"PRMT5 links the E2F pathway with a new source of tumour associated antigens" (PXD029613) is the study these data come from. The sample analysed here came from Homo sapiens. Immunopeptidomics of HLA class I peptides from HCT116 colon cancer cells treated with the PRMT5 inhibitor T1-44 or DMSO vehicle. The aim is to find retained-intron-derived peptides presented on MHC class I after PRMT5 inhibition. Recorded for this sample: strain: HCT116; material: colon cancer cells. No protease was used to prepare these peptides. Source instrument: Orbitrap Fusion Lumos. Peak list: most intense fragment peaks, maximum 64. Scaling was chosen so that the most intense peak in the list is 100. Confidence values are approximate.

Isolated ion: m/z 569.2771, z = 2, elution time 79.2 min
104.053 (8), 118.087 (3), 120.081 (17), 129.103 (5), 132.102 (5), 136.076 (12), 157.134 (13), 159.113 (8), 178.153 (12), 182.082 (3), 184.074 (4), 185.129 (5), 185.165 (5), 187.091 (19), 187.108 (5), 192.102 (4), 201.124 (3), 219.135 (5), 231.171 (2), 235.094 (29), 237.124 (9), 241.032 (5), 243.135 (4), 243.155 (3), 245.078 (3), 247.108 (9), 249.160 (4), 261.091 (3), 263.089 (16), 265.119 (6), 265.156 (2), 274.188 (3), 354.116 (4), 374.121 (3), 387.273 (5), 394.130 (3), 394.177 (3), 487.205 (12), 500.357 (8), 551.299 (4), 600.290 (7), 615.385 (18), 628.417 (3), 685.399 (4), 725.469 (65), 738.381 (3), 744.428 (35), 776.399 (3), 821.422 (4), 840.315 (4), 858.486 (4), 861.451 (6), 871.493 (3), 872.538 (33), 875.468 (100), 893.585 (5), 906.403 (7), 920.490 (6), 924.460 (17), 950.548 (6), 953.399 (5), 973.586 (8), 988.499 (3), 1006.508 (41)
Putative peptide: MMMEDILRV
ID confidence: secure
Mods: none | Precursor error: +0.4 ppm | Backbone bonds with an ion: 8 of 8 | Protein: Ephrin type-B receptor 2 (EPHB2, P29323) | Measured neutral mass: 1136.540 Da
Assigned peaks: 104.053 [M immonium], 118.087 [y1], 235.094 [a2], 245.078 [b2-18], 261.091 [internal ME], 263.089 [b2], 274.188 [y2], 387.273 [y3], 394.130 [b3], 500.357 [y4], 615.385 [y5], 744.428 [y6], 875.468 [y7], 988.499 [y8-18], 1006.508 [y8]